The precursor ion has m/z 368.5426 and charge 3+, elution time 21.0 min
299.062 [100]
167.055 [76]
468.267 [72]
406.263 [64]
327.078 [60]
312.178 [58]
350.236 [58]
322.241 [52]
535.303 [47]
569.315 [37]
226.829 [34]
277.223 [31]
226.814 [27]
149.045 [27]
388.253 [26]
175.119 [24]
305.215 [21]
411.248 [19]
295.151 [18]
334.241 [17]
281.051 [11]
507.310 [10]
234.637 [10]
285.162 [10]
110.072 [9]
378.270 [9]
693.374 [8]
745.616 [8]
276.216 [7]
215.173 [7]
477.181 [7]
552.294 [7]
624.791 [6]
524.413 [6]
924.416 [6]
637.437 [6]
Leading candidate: (tmtpro)-TETGVHR
Posterior probability: 99%
Other possibilities: none
PTMs: a TMTpro tag on the N-terminus
Error: +0.4 ppm
Explained intensity: 43%
Bonds covered: 6 of 6
Precursor neutral mass: 1102.606 Da
Order not fixed by the main ion series: none
Annotation: 110.072 is H immonium, 175.119 is y1, 234.637 is y4^2, 285.162 is y5^2, 295.151 is y2-NH3, 305.215 is cleaved tag, 312.178 is y2, 378.270 is a1, 406.263 is b1, 411.248 is y3, 468.267 is y4, 507.310 is a2, 535.303 is b2, 552.294 is y5-NH3, 569.315 is y5, 693.374 is b4

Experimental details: Digestion enzyme: trypsin. The spectra were recorded on Orbitrap Fusion Lumos.